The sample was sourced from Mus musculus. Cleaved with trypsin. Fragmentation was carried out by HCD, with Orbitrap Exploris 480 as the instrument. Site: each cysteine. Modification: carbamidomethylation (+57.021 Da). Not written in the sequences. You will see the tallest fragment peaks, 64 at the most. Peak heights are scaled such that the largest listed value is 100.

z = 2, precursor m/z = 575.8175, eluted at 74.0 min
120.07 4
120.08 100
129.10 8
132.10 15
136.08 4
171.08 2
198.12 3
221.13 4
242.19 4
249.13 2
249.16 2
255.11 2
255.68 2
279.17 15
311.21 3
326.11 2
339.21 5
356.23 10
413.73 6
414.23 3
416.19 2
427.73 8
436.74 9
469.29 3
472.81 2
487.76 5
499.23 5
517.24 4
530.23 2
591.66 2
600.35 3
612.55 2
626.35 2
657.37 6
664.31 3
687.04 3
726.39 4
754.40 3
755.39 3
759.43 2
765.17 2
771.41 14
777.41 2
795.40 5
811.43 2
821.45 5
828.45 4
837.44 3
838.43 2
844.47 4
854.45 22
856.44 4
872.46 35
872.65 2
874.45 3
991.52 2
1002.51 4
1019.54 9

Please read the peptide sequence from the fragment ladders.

Precursor: m/z 575.8175; charge: 2+; neutral mass: 1149.620 Da.

y fragments, read from the C-terminus, starting with one water and one proton (19.018):
y1 132.10: +113.08 = L/I
y2 279.17: +147.07 = F
y ion 795.40: +516.23 = an unassigned stretch
Intact peptide (MH+) less the final y ion: 355.23 = an unassigned stretch

b ions: N-terminus first, starting mass one proton (1.007):
b2 242.19: +241.18 = possibly K + L/I (order not shown)
b3 356.23: +114.04 = N
b5 600.35: +244.12 = possibly F + P, or L/I + M (order not shown)
b6 657.37: +57.02 = G
b7 771.41: +114.04 = N
b8 872.46: +101.05 = T
b9 1019.54: +147.08 = F
How far from the last b ion to MH+ minus water? 113.08 = L/I

Reading, N- to C-terminus: [241.18]N[244.12]GNTFL (unresolved stretches are given as masses). Any L could be I.

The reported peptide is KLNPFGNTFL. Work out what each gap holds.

241.18 = KL (calculated 241.179)
244.12 = PF (calculated 244.121)
Peptide mass: 1149.618 Da (calculated).

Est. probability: 0.99
Fragment annotation: 120.08 (Imm-F) | 132.10 (y1) | 242.19 (b2) | 279.17 (y2) | 339.21 (b3-NH3) | 356.23 (b3) | 416.19 (int. NPFG) | 427.73 (b8-H2O^2) | 436.74 (b8^2) | 517.24 (int. PFGNT) | 600.35 (b5) | 657.37 (b6) | 664.31 (int. PFGNTF) | 771.41 (b7) | 795.40 (y7) | 844.47 (a8) | 854.45 (b8-H2O) | 872.46 (b8) | 1002.51 (b9-NH3) | 1019.54 (b9)